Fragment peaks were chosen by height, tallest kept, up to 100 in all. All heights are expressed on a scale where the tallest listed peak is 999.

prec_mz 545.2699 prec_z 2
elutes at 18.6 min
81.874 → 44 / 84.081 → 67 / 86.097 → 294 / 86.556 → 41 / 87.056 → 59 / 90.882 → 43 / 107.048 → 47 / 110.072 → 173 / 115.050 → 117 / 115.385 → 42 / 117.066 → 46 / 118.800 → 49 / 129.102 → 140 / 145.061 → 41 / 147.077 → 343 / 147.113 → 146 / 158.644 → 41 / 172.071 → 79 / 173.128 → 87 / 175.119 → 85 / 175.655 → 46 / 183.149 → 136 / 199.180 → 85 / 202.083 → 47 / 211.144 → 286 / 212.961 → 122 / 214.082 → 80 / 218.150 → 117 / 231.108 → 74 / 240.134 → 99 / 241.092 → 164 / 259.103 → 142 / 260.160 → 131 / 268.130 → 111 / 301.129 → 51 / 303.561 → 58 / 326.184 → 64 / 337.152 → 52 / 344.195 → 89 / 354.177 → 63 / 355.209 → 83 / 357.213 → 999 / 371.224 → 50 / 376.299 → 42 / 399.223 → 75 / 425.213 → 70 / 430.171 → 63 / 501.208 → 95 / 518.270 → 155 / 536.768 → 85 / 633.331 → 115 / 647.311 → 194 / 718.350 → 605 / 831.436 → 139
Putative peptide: GGGSLAEYHAK (99%)
Mods: none | Intensity explained: 46% | Bonds covered: 9 of 10 | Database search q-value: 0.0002 | From protein: Apolipoprotein A-I (APOA1, P15497) | Position in protein: 207-217 | Specificity: one end was not made by the enzyme | Residues the ladder does not order: none
Labelled peaks:
- imm. K-NH3, 84.08
- imm. L/I, 86.10
- a2, 87.06
- imm. H, 110.07
- b2, 115.05
- y1-H2O, 129.10
- y1, 147.11
- b3, 172.07
- int GGS, 202.08
- y2, 218.15
- a4, 231.11
- b4-H2O, 241.09
- b4, 259.10
- b5-H2O, 354.18
- y3, 355.21
- b6-H2O, 425.21
- int EYH, 430.17
- int AEYH, 501.21
- y4, 518.27
- y5, 647.31
- y6, 718.35
- y7, 831.44

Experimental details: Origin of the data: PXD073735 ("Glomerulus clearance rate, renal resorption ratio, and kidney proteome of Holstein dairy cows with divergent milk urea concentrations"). The sample was taken from Bos taurus. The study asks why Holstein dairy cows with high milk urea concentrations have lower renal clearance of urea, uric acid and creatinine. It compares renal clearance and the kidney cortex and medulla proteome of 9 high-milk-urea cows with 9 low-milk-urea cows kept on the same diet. Conditions of this sample: strain: German Holstein; material: kidney cortex and medulla; medium: total mixed ration, 15% crude protein. The digestion used trypsin. The mass spectrometer used for acquisition was Q Exactive HF.